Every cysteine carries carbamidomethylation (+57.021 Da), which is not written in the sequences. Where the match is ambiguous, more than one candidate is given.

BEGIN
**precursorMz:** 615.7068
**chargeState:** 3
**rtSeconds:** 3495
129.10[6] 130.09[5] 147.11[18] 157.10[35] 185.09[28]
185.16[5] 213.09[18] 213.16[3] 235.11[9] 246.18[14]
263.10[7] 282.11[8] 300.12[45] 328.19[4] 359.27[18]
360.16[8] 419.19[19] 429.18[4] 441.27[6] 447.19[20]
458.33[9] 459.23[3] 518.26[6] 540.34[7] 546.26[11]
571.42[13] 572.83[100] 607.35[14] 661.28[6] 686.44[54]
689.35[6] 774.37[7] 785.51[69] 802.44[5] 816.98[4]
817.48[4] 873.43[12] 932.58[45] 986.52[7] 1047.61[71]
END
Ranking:
1. SLTTLGKVISALAEVSKK [0.90]
Error: +0.2 ppm | Order taken from the database: S1-K7, V8-I9, S10-A11, A13-K17
Fragment assignments: y1-H2O = 129.10, y1 = 147.11, y11++ = 572.83, y6 = 661.28, y7 = 774.37, y9 = 932.58

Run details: Conditions of this sample: run type: standard; material: synthetic tryptic peptide pool. The spectra come from Orbitrap Fusion ETD, and fragmentation was by HCD. Fragment m/z values are accurate only to about 0.5. These are synthetic peptides, not a digest.